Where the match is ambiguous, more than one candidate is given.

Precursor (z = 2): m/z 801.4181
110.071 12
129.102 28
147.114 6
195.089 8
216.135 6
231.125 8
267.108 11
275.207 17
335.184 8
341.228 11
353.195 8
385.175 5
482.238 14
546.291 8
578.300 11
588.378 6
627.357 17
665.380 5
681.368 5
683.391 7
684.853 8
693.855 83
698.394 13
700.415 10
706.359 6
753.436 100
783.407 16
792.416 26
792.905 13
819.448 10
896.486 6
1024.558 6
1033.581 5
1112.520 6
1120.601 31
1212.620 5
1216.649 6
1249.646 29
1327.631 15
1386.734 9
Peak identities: 147.114 is y1 +K, 275.207 is y2 +K, 578.300 is y5 +GMD, 706.359 is y6 +Q, 819.448 is y7 +L, 1033.581 is y9 +TL, 1120.601 is y10 +S, 1249.646 is y11 +E, 1386.734 is y12 +H, 693.855 is y12++, 216.135 is b2 +SK, 353.195 is b3 +H, 482.238 is b4 +E, 783.407 is b7 +STL, 896.486 is b8 +L, 1024.558 is b9 +Q, 1212.620 is b11 +GM, 1327.631 is b12 +D, 129.102 is y1-H2O, 684.853 is y12-H2O++, 335.184 is b3-H2O, 792.416 is prec-H2O++, 792.905 is prec-NH3++, 267.108 is internal HE, 110.071 is H immonium
Peptide call: SKHESTLLQGMDKK
Match confidence: 0.99
Modified residues: none
Molecular formula: C67H116N20O23S
Calculated mass: 1600.8243 Da
Precursor error: -1.6 ppm
Cleavages seen: 10 of 13
Protein's organism: Akkermansia muciniphila
Neutral mass: 1600.822 Da
Order taken from the database: S1-K2, T6-L7, G10-M11

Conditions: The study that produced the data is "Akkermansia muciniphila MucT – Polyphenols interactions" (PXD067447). Sample source (organism): Akkermansia muciniphila ATCC BAA-835. Conditions of this sample: strain: MucT (ATCC BAA-835); material: cells; medium: basal medium; treatment: vehicle control; time: 21 h. Digest: trypsin. Peptides were fragmented with HCD and the spectra were recorded on Orbitrap Exploris 480.